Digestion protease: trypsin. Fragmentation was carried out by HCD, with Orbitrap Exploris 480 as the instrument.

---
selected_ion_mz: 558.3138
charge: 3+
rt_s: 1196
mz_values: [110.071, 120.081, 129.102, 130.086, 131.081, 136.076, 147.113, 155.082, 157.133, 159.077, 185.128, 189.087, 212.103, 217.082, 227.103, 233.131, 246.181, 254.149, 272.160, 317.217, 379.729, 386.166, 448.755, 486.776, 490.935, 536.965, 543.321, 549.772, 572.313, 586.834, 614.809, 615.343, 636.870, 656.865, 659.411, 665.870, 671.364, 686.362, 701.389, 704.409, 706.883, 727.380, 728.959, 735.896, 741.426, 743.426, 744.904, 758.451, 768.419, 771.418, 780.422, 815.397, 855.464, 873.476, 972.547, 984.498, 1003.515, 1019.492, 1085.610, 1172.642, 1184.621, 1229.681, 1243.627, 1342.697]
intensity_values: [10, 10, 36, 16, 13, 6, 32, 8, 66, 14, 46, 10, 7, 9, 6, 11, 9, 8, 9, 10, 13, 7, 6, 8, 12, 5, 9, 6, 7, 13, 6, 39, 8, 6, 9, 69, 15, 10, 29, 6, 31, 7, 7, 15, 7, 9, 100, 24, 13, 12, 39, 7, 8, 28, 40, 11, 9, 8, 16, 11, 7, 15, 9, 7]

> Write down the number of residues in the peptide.
17 residues in total.

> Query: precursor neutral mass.
1671.920 Da = 3 × (m/z − 1.00728).

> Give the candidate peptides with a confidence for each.
LASATGSIVDGRVEAVK - 99%

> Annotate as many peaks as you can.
[(744.904, "y15++"), (665.870, "y13++"), (157.133, "a2+"), (185.128, "b2+"), (972.547, "y9+"), (615.343, "y12++"), (780.422, "y16++"), (129.102, "y1-H2O+"), (147.113, "y1+"), (701.389, "b8+"), (873.476, "y8+"), (758.451, "y7+"), (130.086, "y1-NH3+"), (1229.681, "y12+"), (735.896, "y15-H2O++"), (159.077, "int(AS)"), (131.081, "int(AS-CO)"), (379.729, "y7++"), (586.834, "y11++"), (771.418, "y16-H2O++"), (317.217, "y3+"), (272.160, "b3+"), (246.181, "y2+"), (543.321, "y10++"), (254.149, "b3-H2O+"), (486.776, "y9++"), (855.464, "y8-H2O+"), (741.426, "y7-NH3+"), (656.865, "y13-H2O++")]

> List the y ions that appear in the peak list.
y1, y2, y3, y7, y8, y9, y10, y11, y12, y13, y15 and y16.